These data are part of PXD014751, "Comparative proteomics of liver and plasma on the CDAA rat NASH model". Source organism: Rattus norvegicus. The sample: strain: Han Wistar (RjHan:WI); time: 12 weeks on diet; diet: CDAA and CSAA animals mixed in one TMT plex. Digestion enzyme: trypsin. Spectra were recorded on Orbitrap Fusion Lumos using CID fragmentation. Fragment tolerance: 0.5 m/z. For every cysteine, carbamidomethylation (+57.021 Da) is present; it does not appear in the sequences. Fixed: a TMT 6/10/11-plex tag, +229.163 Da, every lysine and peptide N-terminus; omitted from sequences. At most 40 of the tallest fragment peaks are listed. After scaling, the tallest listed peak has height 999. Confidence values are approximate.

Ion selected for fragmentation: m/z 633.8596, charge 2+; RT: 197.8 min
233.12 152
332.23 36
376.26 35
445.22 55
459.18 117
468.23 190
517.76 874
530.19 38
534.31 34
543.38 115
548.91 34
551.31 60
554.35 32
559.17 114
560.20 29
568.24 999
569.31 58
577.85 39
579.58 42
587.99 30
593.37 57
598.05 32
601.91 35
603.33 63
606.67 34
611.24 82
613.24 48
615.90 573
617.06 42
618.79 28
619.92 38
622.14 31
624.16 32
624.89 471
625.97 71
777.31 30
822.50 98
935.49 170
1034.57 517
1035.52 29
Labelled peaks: 233.12 is y2 +TL, 332.23 is y3 +V, 445.22 is y4 +L, 603.33 is y6 +GT, 593.37 is b3 +YEA, 822.50 is b6 +AGT, 935.49 is b7 +L, 1034.57 is b8 +V, 624.89 is precursor-H2O 2+, 1035.52 is b8 13C
Match: YEAAGTLVTL
Est. probability: 99%
Modifications: only the fixed ones
Theoretical neutral mass: 1265.7070 Da
Error: -1.9 ppm
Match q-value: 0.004
Protein match: Coatomer subunit beta (Copb1, P23514)
Protein positions: 262-271
Organism: Rattus norvegicus
Residues the ladder does not order: Y1-A3, G5-T6, T9-L10